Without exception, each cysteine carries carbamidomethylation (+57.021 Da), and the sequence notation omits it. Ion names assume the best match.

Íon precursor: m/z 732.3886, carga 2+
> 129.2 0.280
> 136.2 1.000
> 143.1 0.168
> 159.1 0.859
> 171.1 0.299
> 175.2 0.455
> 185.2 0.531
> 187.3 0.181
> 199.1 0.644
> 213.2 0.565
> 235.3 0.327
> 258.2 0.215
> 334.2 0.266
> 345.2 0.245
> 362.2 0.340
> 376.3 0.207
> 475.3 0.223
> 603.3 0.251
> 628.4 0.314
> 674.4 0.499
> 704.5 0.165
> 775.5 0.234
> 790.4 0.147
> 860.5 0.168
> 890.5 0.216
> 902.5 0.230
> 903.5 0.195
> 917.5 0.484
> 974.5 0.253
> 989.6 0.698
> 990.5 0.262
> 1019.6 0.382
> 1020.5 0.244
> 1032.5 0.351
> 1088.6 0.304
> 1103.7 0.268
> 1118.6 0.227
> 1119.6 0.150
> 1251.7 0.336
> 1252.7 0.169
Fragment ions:
175.2	y1
628.4	y6
902.5	y8
989.6	y9
1088.6	y10
1251.7	y11
213.2	b2
376.3	b3
475.3	b4
704.5	b6-H2O
185.2	a2
136.2	imm(Y)
990.5	y9 13C
1252.7	y11 13C
Ranking:
1) IVYVSCNPATLAR | very high, 99%
Modified residues: only the fixed ones | Molecular formula: C64H106N18O19S | Calculated monoisotopic mass: 1462.7602 Da | Precursor error: +1.6 ppm | Explained intensity: 41% | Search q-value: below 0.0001 | Source protein: 23S rRNA (uracil(1939)-C(5))-methyltransferase RlmD (rlmD, Q8XED8) | Protein positions: 384-396 | Order not fixed by the main ion series: I1-V2, C6-N7, P8-A12

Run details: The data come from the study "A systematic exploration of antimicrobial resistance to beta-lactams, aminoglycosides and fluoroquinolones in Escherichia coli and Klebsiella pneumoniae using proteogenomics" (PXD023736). Sample organism: Escherichia coli. Sample details: material: cell pellet; medium: Mueller-Hinton II broth; time: overnight culture. The digest was prepared with trypsin. Peptides were fragmented with HCD and the spectra were recorded on Orbitrap Fusion Lumos. Fragment tolerance: 0.5 m/z.